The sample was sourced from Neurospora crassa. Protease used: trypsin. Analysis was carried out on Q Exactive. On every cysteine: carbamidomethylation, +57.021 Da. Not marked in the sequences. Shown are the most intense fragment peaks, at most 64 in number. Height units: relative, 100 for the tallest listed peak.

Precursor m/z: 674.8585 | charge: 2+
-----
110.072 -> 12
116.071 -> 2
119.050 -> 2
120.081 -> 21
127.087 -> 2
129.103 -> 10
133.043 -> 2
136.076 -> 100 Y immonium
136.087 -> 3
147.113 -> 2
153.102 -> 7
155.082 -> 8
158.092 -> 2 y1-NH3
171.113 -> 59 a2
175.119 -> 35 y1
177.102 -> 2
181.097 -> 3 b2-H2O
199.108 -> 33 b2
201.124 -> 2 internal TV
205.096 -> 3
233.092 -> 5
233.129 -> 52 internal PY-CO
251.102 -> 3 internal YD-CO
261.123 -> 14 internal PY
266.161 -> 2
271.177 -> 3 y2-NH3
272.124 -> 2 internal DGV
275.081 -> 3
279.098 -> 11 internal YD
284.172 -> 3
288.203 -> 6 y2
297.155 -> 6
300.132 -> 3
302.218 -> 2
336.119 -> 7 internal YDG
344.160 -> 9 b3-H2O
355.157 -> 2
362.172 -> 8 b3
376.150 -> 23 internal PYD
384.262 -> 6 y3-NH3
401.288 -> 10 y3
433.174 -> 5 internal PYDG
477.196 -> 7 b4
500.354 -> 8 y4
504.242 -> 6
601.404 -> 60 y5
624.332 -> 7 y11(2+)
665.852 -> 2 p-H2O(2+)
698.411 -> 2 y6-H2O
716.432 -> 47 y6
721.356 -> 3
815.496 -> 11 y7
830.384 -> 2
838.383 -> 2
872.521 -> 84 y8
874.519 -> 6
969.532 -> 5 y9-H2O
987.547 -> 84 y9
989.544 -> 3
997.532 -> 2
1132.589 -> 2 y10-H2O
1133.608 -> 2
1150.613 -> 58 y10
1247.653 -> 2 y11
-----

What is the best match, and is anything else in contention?
TPYDGVDTVLIR (prob. 99%)

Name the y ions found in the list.
y1, y2, y3, y4, y5, y6, y7, y8, y9, y10 and y11.

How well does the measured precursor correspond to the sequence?
Since the calculated m/z is 674.8590, the error works out to -0.7 ppm.

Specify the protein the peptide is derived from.
Isocitrate dehydrogenase [NAD] subunit 2, mitochondrial (tca-4, Q7S9K8), residues 151 to 162.

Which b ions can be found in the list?
b2, b3 and b4.